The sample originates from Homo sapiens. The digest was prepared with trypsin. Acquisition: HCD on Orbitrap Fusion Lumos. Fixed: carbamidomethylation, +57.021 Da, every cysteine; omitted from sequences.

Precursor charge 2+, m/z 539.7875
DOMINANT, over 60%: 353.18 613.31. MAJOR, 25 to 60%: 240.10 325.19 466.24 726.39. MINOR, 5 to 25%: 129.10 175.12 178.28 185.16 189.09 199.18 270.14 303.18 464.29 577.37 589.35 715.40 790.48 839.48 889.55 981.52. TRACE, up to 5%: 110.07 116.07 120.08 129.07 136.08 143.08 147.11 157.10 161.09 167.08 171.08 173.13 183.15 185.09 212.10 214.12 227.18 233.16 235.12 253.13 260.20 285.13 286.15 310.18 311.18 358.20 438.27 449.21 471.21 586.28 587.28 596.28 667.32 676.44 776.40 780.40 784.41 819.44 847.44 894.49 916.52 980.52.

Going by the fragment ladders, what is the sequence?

The precursor sits at m/z 539.7875 with charge 2+, so the neutral mass is 1077.560 Da.

y-ion ladder, read starting at the C-terminus, from H2O plus a proton (19.018):
y1 175.12: +156.10 = R
y2 303.18: +128.06 = Q
y3 466.24: +163.06 = Y
y4 613.31: +147.07 = F
y5 726.39: +113.08 = L/I
y6 839.48: +113.09 = L/I
How far from the last y ion to MH+? 239.09 = an open gap

Take a proton (1.007) as the start and read the b series from the N-terminus:
b 240.10: +239.09 = an open gap
b 353.18: +113.08 = L/I
b 776.40: +423.22 = an open gap
Step from the final b ion to the whole peptide (MH+ - H2O): 284.16 = tentatively Q + R, order unknown

So far the sequence reads {239.09}LLFYQR, with masses in place of the unread parts. L stands for leucine or isoleucine, which have the same mass.

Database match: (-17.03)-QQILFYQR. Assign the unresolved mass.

- (-17.03)-QQ: calculated 239.091, observed 239.09
Whole peptide: calculated 1077.561 Da, measured 1077.560.

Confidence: very strong, 99%
Explained peaks:
y4: 613.31
b3: 353.18
y3: 466.24
y5: 726.39
b2: 240.10
a3: 325.19
y6: 839.48
y2: 303.18
y1: 175.12
internal-IL-CO: 199.18
Imm-Y: 136.08
a2: 212.10
y2-NH3: 286.15
y3-NH3: 449.21
Imm-F: 120.08
y4-NH3: 596.28
internal-IL: 227.18
b6: 776.40